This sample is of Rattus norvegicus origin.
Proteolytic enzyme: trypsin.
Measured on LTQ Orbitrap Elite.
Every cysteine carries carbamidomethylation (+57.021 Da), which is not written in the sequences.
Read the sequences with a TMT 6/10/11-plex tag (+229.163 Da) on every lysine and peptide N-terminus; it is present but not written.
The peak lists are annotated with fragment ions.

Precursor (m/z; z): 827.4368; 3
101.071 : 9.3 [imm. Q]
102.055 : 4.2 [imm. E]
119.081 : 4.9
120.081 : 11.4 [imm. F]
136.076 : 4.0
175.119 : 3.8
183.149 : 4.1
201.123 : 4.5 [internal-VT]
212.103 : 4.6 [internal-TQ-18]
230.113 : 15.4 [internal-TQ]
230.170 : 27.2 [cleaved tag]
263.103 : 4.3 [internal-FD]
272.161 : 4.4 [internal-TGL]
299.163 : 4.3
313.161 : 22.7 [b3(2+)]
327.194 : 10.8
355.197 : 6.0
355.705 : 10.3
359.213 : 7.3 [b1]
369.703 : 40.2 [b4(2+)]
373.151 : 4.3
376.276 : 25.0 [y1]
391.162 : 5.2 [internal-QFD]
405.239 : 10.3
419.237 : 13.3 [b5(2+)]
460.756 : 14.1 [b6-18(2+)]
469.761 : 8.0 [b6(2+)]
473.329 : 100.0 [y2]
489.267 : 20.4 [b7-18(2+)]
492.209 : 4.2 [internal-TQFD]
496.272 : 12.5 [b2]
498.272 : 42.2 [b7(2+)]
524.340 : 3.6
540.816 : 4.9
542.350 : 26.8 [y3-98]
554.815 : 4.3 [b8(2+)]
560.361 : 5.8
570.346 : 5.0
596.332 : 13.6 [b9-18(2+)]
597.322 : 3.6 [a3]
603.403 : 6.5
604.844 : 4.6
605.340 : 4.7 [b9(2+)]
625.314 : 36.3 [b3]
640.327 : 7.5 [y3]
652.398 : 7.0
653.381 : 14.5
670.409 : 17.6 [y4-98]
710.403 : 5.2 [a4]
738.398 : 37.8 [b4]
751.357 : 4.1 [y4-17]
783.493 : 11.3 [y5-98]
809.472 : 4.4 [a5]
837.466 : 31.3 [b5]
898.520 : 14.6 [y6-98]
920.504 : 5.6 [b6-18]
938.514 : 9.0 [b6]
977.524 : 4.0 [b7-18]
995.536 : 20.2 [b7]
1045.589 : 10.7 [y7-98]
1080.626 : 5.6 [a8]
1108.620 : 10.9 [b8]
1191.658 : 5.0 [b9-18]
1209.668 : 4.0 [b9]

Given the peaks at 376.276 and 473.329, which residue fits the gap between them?
The step is 97.053; proline (P) has residue mass 97.053 and matches it.

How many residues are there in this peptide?
A total of 17 residues.

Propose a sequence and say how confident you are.
EHELVTGLTQFDLQS[Phospho]PK
Estimated confidence: confident

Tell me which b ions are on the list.
b1, b2, b3, b4, b5, b6, b7, b8 and b9.